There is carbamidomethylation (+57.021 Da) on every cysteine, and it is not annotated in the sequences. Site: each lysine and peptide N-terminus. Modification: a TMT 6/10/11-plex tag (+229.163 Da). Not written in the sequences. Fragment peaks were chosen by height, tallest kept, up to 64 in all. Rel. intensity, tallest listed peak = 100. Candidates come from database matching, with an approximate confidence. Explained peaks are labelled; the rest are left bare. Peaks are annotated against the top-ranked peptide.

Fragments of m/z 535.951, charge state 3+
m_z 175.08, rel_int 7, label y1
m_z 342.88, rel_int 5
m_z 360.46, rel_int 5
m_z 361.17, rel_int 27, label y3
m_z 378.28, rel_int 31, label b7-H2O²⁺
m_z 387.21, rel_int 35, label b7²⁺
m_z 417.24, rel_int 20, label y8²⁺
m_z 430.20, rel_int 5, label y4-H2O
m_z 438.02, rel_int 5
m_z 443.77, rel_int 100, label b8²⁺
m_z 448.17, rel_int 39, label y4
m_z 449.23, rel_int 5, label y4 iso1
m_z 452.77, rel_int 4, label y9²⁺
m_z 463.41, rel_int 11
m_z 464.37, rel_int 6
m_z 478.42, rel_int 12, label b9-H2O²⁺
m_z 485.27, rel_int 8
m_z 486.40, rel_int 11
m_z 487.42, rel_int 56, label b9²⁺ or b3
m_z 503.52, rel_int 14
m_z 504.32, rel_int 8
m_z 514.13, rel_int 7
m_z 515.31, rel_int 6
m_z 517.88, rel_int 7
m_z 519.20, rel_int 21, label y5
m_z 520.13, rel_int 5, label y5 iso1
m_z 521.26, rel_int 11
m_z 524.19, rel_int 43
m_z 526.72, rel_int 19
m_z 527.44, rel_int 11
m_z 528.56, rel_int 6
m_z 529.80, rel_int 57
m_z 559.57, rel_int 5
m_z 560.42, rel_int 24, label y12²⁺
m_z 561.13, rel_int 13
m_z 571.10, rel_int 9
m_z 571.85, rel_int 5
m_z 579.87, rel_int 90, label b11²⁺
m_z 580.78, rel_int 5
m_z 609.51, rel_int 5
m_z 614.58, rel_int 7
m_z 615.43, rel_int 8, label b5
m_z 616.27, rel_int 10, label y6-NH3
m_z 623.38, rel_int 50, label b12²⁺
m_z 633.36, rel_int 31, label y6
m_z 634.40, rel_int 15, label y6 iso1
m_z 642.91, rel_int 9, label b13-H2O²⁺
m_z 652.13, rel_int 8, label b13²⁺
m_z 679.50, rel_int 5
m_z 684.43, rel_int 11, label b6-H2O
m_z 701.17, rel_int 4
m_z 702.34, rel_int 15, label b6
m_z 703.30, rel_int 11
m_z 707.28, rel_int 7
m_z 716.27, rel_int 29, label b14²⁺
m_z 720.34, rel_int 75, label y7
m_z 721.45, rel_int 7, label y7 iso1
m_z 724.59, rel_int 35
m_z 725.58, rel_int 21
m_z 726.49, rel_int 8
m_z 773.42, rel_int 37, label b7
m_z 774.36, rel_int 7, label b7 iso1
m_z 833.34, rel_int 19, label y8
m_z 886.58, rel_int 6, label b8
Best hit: VASAGSAISNASGER
Confidence: 0.99
Runners-up: none
PTMs: only the fixed ones
Calculated monoisotopic mass: 1604.8321 Da
Matched intensity: 68%
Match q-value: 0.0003
From protein: E3 ubiquitin-protein ligase MIB1 (MIB1, Q86YT6)
Location: 400-414
Taxon: Homo sapiens

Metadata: The sample derives from Homo sapiens. The sample: fraction: 18. Proteins were cut into peptides with trypsin. These are CID spectra acquired on Orbitrap Fusion Lumos. Low-resolution MS/MS; allow 0.5 m/z on fragment masses.